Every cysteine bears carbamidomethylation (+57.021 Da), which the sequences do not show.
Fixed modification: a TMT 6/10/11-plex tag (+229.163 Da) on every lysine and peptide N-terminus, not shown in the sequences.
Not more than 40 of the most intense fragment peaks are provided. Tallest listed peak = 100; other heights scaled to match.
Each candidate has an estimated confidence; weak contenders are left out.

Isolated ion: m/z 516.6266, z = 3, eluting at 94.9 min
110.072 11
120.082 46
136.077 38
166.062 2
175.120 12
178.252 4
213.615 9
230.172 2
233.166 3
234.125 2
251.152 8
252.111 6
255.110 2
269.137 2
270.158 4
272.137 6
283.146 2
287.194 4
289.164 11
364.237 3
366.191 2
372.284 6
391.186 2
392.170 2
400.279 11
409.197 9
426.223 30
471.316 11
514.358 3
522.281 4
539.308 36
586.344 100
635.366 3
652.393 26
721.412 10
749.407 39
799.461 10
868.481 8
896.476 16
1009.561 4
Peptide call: GIADYFLLHNR
Chance of being right: 0.99
Modifications: only the fixed ones; Elemental formula: C69[13C]4H111N18[15N]O18; Mass error: +7.8 ppm; Explained intensity: 95%; Backbone bonds with an ion: 10 of 10; Organism: Desulfitobacterium hafniense; Residues whose order the peaks leave open: none
Fragment annotation: 110.07 = Imm-H; 120.08 = Imm-F; 136.08 = Imm-Y; 175.12 = y1+; 213.62 = y3++; 230.17 = intact tag; 251.15 = internal-LH; 252.11 = internal-HN; 270.16 = y4++; 272.14 = y2-NH3+; 287.19 = b1+; 289.16 = y2+; 364.24 = internal-LLH; 372.28 = a2+; 400.28 = b2+; 409.20 = y3-NH3+; 426.22 = y3+; 471.32 = b3+; 522.28 = y4-NH3+; 539.31 = y4+; 586.34 = b4+; 635.37 = y5-NH3+; 652.39 = y5+; 721.41 = a5+; 749.41 = b5+; 799.46 = y6+; 868.48 = a6+; 896.48 = b6+; 1009.56 = b7+

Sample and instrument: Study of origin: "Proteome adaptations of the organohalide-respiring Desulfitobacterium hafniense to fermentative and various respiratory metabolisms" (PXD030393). Taxonomy: Desulfitobacterium hafniense DCB-2. Digestion: trypsin. Spectra were recorded on Orbitrap Fusion Lumos using HCD fragmentation.